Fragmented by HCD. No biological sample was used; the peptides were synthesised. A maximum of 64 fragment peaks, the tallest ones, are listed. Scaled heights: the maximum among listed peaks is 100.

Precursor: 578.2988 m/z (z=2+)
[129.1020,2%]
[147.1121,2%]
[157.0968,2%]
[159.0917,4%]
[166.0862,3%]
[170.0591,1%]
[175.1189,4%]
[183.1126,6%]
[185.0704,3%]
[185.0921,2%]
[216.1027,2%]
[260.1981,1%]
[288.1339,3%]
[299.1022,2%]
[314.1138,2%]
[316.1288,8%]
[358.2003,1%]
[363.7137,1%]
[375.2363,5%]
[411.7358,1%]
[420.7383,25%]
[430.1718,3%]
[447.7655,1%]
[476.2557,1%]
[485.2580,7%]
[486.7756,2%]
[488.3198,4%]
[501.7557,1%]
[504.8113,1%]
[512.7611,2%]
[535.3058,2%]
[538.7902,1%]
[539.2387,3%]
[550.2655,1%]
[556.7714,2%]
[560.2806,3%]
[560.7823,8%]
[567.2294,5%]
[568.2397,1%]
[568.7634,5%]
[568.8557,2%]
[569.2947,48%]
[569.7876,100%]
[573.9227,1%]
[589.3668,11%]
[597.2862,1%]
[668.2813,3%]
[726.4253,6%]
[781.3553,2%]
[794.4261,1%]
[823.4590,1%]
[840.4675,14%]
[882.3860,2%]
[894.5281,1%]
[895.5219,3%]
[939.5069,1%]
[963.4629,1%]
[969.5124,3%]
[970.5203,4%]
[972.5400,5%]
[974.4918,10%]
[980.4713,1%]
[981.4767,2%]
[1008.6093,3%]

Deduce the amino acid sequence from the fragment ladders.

From precursor m/z 578.2988 and charge 2+, the neutral mass comes to 1154.583 Da.

Beginning at water plus a proton (19.018), read the y ions from the C-terminus:
y1 175.1189: +156.1011 = R
y3 375.2363: +200.1174 = a gap (could be L/I + S, or T + V, in either order)
y4 488.3198: +113.0835 = L/I
y5 589.3668: +101.0470 = T
y6 726.4253: +137.0585 = H
y7 840.4675: +114.0422 = N
y8 969.5124: +129.0449 = E
The whole peptide (MH+) lies 186.08 above the last y ion, matching W

b-ion ladder, read starting at the N-terminus, from a single proton (1.007):
b2 316.1288: +315.1215 = a gap (could be E + W, in either order)
b3 430.1718: +114.0430 = N
b4 567.2294: +137.0576 = H
b5 668.2813: +101.0519 = T
b6 781.3553: +113.0740 = L/I
b8 981.4767: +200.1214 = a gap (could be L/I + S, or T + V, in either order)
Remaining mass between the last b ion and MH+ - H2O: 156.10 = R

Partial sequence: WENHTL[200.1214 Da]R. Any L could be I.

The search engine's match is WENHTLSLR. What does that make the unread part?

The gap of 200.1214 is SL, calculated 200.116.
Whole peptide: calculated 1154.583 Da, measured 1154.583.

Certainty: 99%
Peaks accounted for: 159.0917 = Imm-W | 175.1189 = y1 | 288.1339 = a2 | 316.1288 = b2 | 363.7137 = y6^2 | 375.2363 = y3 | 411.7358 = y7-H2O^2 | 420.7383 = y7^2 | 430.1718 = b3 | 476.2557 = y8-H2O^2 | 485.2580 = y8^2 | 488.3198 = y4 | 539.2387 = a4 | 567.2294 = b4 | 569.2947 = prec-H2O^2 | 569.7876 = prec-NH3^2 | 589.3668 = y5 | 668.2813 = b5 | 726.4253 = y6 | 781.3553 = b6 | 840.4675 = y7 | 963.4629 = b8-H2O | 969.5124 = y8 | 981.4767 = b8